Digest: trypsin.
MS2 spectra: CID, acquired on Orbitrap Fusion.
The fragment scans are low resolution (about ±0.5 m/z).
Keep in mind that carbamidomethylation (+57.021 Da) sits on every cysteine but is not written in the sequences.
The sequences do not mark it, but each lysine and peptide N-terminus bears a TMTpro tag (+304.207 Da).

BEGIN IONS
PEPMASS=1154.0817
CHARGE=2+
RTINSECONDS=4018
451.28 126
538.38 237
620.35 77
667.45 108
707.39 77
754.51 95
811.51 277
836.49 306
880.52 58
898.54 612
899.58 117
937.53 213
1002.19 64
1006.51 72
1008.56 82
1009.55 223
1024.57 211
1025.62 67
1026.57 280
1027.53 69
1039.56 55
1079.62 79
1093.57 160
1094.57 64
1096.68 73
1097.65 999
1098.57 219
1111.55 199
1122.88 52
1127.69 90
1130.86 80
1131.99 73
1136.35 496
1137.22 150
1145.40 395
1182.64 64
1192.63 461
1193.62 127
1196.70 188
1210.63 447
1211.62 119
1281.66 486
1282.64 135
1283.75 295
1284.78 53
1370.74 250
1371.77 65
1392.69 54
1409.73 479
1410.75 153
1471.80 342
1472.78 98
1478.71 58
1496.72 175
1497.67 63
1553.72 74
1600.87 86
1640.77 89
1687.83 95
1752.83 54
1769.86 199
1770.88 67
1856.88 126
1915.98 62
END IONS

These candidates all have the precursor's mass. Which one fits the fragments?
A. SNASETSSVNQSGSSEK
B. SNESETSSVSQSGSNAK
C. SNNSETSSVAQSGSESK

Final answer: C, SNNSETSSVAQSGSESK. Matching b and y ions: 15 for A, 5 for B and 29 for C.

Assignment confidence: very high
Explained peaks:
1097.65	y8
898.54	y6
1281.66	b10
1409.73	b11
1192.63	b9-H2O
1210.63	b9
1145.40	parent-H2O 2+
1471.80	y12
836.49	b5
1283.75	y10
1026.57	y7
811.51	y5
1370.74	y11
538.38	y2
1009.55	y7-NH3
1098.57	y8 M+1
937.53	b6
1024.57	b7
1111.55	b8
1769.86	b15
1196.70	y9
1496.72	b12
1093.57	b8-H2O
1410.75	b11 M+1
1282.64	b10 M+1
451.28	y1
1856.88	b16
1211.62	b9 M+1
899.58	y6 M+1
667.45	y3
1472.78	y12 M+1
754.51	y4
1687.83	y14
1640.77	b14
1600.87	y13
1008.56	y7-H2O
1079.62	y8-H2O
620.35	b3
707.39	b4
1553.72	b13
1006.51	b7-H2O
1027.53	y7 M+1
1770.88	b15 M+1
1025.62	b7 M+1
1371.77	y11 M+1
1182.64	a9
1497.67	b12 M+1
1915.98	y16
880.52	y6-H2O
1478.71	b12-H2O
1392.69	b11-NH3
1752.83	b15-NH3
1284.78	y10 M+1